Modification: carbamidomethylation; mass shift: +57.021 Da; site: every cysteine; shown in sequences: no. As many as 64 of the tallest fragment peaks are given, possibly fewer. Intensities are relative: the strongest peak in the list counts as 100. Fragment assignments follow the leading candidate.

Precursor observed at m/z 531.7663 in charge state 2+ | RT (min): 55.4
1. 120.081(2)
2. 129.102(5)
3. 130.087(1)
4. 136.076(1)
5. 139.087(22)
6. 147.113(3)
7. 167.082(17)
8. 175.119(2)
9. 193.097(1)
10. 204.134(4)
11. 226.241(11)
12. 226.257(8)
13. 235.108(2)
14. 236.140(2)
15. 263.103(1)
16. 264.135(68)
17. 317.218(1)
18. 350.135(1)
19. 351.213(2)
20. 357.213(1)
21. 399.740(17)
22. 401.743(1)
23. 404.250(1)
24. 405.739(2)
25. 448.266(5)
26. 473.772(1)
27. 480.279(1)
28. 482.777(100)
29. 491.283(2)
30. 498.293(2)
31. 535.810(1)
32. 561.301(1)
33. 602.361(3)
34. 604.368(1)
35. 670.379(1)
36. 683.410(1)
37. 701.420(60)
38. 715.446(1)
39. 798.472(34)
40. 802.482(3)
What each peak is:
147.113 y1
204.134 y2
317.218 y3
404.250 y4
491.283 y5
604.368 y6
701.420 y7
351.213 y7++
798.472 y8
399.740 y8++
448.266 y9++
129.102 y1-H2O
130.087 y1-NH3
683.410 y7-H2O
167.082 b2-H3PO4
264.135 b3-H3PO4
561.301 b6-H3PO4
482.777 prec-H3PO4++
498.293 int. PLSSL
Proposed sequence: S[Phospho]PPPLSSLGK (99%)
Mods: phosphorylation on S1
Molecular formula: C44H76N11O17P
Mass error: +2.1 ppm
Matched intensity: 82%
Bonds covered: 9 of 9
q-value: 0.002
Observed mass: 1061.518 Da
Cleavage: one end was not made by the enzyme

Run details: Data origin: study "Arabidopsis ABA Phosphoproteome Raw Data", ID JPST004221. Organism(s): Arabidopsis thaliana. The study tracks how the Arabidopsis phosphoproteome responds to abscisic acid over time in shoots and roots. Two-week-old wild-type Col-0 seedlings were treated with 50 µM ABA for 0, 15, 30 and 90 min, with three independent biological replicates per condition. The sample was digested using trypsin. The measurements used Q Exactive as the mass spectrometer and HCD for fragmentation.